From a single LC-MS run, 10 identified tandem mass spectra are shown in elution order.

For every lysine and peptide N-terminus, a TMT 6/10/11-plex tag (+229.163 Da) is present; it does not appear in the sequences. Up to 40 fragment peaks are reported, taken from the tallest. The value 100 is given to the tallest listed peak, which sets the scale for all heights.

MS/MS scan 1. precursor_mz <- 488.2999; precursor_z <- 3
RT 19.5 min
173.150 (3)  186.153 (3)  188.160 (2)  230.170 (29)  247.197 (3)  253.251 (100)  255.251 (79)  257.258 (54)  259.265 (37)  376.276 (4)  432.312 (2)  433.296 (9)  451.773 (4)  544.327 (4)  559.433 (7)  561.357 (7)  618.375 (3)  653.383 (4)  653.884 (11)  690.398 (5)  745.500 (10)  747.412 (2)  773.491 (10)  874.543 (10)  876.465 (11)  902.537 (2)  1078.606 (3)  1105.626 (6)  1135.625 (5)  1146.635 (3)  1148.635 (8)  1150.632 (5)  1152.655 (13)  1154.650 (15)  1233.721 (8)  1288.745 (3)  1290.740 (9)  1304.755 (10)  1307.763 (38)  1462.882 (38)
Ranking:
1) KGEEQGK: 90%
Molecular formula: C55[13C]12H114N13[15N]3O19
Precursor mass error: +1.3 ppm
Measured neutral mass: 1461.878 Da
Matched peaks: 376.276 y1; 433.296 y2; 561.357 y3; 690.398 y4; 876.465 y6; 773.491 b3; 902.537 b4; 451.773 b4^2; 544.327 y3-NH3; 559.433 a1; 745.500 a3; 874.543 a4; 1462.882 p; 230.170 whole tag

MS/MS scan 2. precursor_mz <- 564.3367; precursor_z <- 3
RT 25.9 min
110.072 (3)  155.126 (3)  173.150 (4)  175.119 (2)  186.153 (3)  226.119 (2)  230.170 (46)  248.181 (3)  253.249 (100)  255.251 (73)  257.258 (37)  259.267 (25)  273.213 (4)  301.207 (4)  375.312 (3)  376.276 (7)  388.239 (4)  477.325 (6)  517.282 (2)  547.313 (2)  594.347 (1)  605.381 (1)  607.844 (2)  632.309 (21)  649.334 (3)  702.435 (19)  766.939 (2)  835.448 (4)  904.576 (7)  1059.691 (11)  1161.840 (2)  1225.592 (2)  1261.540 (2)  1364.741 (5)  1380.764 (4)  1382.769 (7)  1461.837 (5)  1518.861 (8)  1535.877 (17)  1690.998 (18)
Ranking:
1) ASEDKPQTK: 99%
Molecular formula: C65[13C]12H130N15[15N]3O23
Precursor mass error: +0.8 ppm
Measured neutral mass: 1689.988 Da
Matched peaks: 376.276 y1; 477.325 y2; 605.381 y3; 702.435 y4; 1059.691 y5; 301.207 b1; 388.239 b2; 517.282 b3; 632.309 b4; 607.844 b7^2; 273.213 a1; 1690.998 p; 230.170 whole tag

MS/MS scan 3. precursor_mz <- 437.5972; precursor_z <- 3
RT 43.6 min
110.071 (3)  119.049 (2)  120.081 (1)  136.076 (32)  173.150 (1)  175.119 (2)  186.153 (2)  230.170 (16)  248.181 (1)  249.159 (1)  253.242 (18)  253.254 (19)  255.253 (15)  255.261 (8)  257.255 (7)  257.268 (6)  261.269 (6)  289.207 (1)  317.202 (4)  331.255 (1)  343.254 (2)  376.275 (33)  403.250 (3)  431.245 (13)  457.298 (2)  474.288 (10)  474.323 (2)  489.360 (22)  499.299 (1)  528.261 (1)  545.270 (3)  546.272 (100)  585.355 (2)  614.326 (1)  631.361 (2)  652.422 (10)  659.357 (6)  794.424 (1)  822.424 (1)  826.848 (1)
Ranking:
1) SNDIYLK: 99%
Molecular formula: C54[13C]8H101N11[15N]2O17
Precursor mass error: +3.8 ppm
Measured neutral mass: 1309.770 Da
Matched peaks: 376.275 y1; 489.360 y2; 652.422 y3; 317.202 b1; 431.245 b2; 546.272 b3; 659.357 b4; 822.424 b5; 528.261 b3-H2O; 289.207 a1; 403.250 a2; 631.361 a4; 794.424 a5; 136.076 Y immonium; 230.170 whole tag

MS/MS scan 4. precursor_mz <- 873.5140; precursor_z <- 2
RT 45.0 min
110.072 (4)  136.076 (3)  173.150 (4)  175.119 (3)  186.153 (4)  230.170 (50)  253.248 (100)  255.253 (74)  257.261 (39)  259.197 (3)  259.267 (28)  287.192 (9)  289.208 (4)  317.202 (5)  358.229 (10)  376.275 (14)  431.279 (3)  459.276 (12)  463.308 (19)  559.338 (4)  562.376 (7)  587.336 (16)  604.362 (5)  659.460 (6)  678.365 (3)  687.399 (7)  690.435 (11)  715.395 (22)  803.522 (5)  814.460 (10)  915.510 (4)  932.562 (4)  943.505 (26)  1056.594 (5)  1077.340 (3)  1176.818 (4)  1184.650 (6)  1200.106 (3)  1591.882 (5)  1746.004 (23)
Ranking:
1) GATQQVEIQVSK: 99%
Molecular formula: C70[13C]8H134N18[15N]2O24
Precursor mass error: +2.6 ppm
Measured neutral mass: 1745.013 Da
Matched peaks: 376.275 y1; 463.308 y2; 562.376 y3; 690.435 y4; 803.522 y5; 932.562 y6; 287.192 b1; 358.229 b2; 459.276 b3; 587.336 b4; 715.395 b5; 814.460 b6; 943.505 b7; 1056.594 b8; 1184.650 b9; 259.197 a1; 431.279 a3; 559.338 a4; 687.399 a5; 915.510 a7; 230.170 whole tag

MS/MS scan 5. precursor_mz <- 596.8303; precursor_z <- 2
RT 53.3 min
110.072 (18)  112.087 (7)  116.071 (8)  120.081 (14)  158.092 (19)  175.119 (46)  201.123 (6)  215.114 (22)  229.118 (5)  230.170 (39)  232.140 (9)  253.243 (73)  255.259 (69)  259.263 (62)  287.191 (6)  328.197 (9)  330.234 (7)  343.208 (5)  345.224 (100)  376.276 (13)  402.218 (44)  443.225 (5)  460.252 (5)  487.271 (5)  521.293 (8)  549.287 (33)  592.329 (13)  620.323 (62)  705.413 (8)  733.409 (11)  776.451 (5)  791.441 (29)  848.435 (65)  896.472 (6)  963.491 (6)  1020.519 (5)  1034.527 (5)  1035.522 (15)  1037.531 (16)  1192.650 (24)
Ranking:
1) GDFAIDIGR: 99%
Molecular formula: C50[13C]4H86N13[15N]O16
Precursor mass error: +0.8 ppm
Measured neutral mass: 1191.646 Da
Matched peaks: 175.119 y1; 232.140 y2; 345.224 y3; 460.252 y4; 791.441 y7; 287.191 b1; 402.218 b2; 549.287 b3; 620.323 b4; 733.409 b5; 848.435 b6; 158.092 y1-NH3; 215.114 y2-NH3; 328.197 y3-NH3; 443.225 y4-NH3; 521.293 a3; 592.329 a4; 705.413 a5; 1192.650 p; 201.123 int. ID-CO; 229.118 int. ID; 112.087 R-NH3 immonium; 120.081 F immonium; 230.170 whole tag

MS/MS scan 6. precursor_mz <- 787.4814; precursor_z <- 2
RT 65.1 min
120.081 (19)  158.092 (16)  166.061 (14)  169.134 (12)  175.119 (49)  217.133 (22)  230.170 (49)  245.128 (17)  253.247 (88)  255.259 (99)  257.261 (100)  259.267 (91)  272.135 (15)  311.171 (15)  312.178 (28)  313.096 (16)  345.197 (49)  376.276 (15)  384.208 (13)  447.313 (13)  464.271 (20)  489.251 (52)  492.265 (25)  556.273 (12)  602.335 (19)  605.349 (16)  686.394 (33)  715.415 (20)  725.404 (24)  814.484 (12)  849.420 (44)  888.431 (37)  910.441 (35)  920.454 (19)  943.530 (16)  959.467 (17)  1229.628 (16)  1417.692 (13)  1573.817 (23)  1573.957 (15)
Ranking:
1) GSDILVEAIAK: 90%
Molecular formula: C65[13C]8H126N14[15N]2O21
Precursor mass error: -0.6 ppm
Measured neutral mass: 1572.948 Da
Matched peaks: 376.276 y1; 447.313 y2; 489.251 b3; 602.335 b4; 715.415 b5; 814.484 b6; 943.530 b7; 1573.957 p; 230.170 whole tag

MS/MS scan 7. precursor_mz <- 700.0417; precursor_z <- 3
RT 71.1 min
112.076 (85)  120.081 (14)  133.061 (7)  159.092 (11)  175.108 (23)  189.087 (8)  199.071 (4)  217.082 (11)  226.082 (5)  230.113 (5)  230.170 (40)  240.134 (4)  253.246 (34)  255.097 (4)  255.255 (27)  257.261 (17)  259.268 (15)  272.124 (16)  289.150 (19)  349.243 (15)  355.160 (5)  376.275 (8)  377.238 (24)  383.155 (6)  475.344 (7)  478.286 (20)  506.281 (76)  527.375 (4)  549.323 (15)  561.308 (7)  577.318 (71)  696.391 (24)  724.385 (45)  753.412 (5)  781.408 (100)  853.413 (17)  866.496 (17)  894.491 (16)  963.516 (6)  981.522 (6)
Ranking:
1) ETTYEWELLNDVK: 90%
Molecular formula: C90[13C]8H150N18[15N]2O30
Precursor mass error: -0.1 ppm
Measured neutral mass: 2097.103 Da
Matched peaks: 376.275 y1; 475.344 y2; 561.308 b3; 853.413 b5; 159.092 W immonium; 230.170 whole tag

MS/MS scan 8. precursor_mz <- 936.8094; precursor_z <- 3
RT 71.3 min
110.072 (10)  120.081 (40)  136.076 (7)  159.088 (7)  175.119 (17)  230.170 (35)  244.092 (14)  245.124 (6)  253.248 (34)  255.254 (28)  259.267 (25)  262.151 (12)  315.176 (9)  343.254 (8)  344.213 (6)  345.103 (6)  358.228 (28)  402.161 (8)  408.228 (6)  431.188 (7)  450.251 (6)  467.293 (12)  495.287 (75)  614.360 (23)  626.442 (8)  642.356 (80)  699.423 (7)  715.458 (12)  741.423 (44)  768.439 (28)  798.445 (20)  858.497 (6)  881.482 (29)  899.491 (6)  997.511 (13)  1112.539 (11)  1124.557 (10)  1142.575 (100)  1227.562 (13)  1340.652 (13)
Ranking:
1) QHFVGTQDVQVLDDNDFFLVSR: 99%
Molecular formula: C123[13C]4H191N32[15N]O39
Precursor mass error: -0.6 ppm
Measured neutral mass: 2807.406 Da
Matched peaks: 175.119 y1; 262.151 y2; 768.439 y6; 997.511 y8; 1112.539 y9; 1227.562 y10; 1340.652 y11; 358.228 b1; 495.287 b2; 642.356 b3; 741.423 b4; 798.445 b5; 899.491 b6; 450.251 b6^2; 1142.575 b8; 245.124 y2-NH3; 881.482 b6-H2O; 1124.557 b8-H2O; 467.293 a2; 614.360 a3; 244.092 int. QD; 345.103 int. DDN; 402.161 int. GTQD; 408.228 int. FFL; 110.072 H immonium; 120.081 F immonium; 230.170 whole tag

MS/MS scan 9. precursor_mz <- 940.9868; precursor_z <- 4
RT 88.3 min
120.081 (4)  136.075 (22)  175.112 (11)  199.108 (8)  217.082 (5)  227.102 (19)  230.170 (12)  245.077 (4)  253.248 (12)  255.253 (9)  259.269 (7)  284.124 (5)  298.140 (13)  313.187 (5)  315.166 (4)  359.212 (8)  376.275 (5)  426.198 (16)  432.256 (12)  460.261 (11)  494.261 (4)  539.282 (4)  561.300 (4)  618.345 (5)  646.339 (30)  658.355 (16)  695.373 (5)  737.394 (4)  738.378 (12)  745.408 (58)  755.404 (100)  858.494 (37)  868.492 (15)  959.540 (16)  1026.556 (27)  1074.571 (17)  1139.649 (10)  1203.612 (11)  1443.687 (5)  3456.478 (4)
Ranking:
1) ETWVLTDEGNSYTTLGSPEAQLISAIPPEGISR: 90%
Molecular formula: C163[13C]4H263N40[15N]O57
Precursor mass error: +3.6 ppm
Measured neutral mass: 3759.918 Da
Matched peaks: 432.256 y4; 561.300 y5; 658.355 y6; 755.404 y7; 868.492 y8; 1026.556 y10; 1139.649 y11; 359.212 b1; 460.261 b2; 646.339 b3; 745.408 b4; 858.494 b5; 959.540 b6; 1074.571 b7; 1203.612 b8; 737.394 y7-H2O; 738.378 y7-NH3; 1443.687 b11-H2O; 618.345 a3; 199.108 int. PE-CO; 217.082 int. TD; 227.102 int. PE; 245.077 int. DE; 284.124 int. PEG; 298.140 int. PEA; 313.187 int. AQL; 426.198 int. PEAQ; 494.261 int. PPEGI; 539.282 int. PEAQL; 136.075 Y immonium; 230.170 whole tag

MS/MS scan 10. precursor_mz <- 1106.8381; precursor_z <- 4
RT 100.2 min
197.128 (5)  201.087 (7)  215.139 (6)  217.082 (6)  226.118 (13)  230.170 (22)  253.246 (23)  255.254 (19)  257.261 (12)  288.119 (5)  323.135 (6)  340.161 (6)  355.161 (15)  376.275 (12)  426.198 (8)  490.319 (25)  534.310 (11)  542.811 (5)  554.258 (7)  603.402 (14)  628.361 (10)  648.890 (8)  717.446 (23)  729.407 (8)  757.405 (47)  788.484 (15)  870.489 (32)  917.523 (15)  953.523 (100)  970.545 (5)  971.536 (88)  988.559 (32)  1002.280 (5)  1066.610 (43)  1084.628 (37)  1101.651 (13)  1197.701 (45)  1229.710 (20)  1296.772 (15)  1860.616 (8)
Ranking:
1) IGNNEITILVTDAESASDINPQEAQQTLQIAEANLNK: 90%
Molecular formula: C183[13C]8H317N49[15N]2O68
Precursor mass error: +2.5 ppm
Measured neutral mass: 4423.323 Da
Matched peaks: 376.275 y1; 490.319 y2; 603.402 y3; 717.446 y4; 788.484 y5; 917.523 y6; 988.559 y7; 1101.651 y8; 1229.710 y9; 628.361 b4; 757.405 b5; 870.489 b6; 971.536 b7; 1084.628 b8; 1197.701 b9; 1296.772 b10; 970.545 y7-H2O; 542.811 y8-NH3^2; 953.523 b7-H2O; 1066.610 b8-H2O; 729.407 a5; 197.128 int. IT-H2O; 201.087 int. AE; 215.139 int. IT; 217.082 int. TD; 226.118 int. PQ; 288.119 int. TDA; 340.161 int. NPQ; 355.161 int. PQE; 426.198 int. PQEA; 554.258 int. PQEAQ; 230.170 whole tag

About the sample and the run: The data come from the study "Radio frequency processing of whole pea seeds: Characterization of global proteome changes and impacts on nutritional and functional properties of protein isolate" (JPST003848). The sample was sourced from Lathyrus oleraceus subsp. oleraceus. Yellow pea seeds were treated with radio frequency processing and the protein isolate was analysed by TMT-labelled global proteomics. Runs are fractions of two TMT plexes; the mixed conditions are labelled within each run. The protease used was trypsin. The data come from Q Exactive.